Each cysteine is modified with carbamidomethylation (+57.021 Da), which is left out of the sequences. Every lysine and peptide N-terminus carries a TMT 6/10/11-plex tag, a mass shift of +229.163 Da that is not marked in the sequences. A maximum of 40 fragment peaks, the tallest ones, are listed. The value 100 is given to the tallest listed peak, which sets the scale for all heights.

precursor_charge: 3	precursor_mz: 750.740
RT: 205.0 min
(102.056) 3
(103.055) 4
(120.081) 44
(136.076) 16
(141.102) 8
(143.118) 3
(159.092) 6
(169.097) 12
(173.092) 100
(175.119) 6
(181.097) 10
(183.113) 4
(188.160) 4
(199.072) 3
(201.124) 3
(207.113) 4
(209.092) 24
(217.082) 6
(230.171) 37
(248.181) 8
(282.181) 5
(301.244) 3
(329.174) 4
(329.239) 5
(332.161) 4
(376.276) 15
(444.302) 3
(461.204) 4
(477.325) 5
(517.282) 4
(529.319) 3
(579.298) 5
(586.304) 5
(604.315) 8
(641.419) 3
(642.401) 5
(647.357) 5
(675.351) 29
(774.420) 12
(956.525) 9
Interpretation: GTESAVLSFIVQRPAYEPG (favoured, 75%)
Measured neutral mass: 2249.198 Da
Fragment assignments: 173.09: y2 | 517.28: b3 | 604.32: b4 | 675.35: b5 | 774.42: b6 | 586.30: b4-H2O | 956.53: b8-H2O | 647.36: a5 | 141.10: internal PA-CO | 169.10: internal PA | 183.11: internal LS-H2O | 199.07: internal ES-H2O | 201.12: internal LS | 217.08: internal ES | 332.16: internal PAY | 461.20: internal PAYE | 102.06: E immonium | 120.08: F immonium | 136.08: Y immonium | 230.17: whole tag

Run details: Taxon: Emiliania huxleyi. The proteins were cleaved with trypsin. MS instrument: Q Exactive HF | fragmentation: HCD.